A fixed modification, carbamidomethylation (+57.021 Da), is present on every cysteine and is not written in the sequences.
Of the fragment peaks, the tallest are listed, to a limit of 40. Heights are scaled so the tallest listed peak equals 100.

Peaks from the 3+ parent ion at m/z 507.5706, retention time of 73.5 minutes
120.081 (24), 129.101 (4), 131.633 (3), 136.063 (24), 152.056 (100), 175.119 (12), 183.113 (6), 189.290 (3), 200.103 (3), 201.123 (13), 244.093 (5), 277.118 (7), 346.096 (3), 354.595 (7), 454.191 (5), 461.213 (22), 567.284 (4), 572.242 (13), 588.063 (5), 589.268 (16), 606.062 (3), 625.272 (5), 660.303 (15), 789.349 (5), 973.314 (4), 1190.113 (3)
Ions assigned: {"175.119": "y1", "461.213": "y4", "589.268": "y5", "660.303": "y6", "789.349": "y7", "572.242": "y5-NH3", "454.191": "b4-H2O", "567.284": "b5-H2O", "201.123": "a2", "200.103": "internal AQ", "244.093": "internal QD", "277.118": "internal FE", "120.081": "immonium F"}
Leading candidate: EVQDLFEAQGNDR - 90%
Mods: none
Formula: C63H97N19O25
Calculated monoisotopic mass: 1519.6903 Da
Cleavages seen: 5 of 12
Protein match: Protein unc-45 homolog A (UNC45A, Q9H3U1)
Position in protein: 807-819
Taxon: Homo sapiens

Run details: Sample origin: Homo sapiens. Sample details: strain: Nalm-6; material: leukaemia cells isolated from co-culture; health: acute lymphoblastic leukaemia; medium: RPMI 1640 with 10% FBS; extract: phosphopeptides (TiO2 enrichment). The proteins were cleaved with trypsin. Acquisition was done on Q Exactive.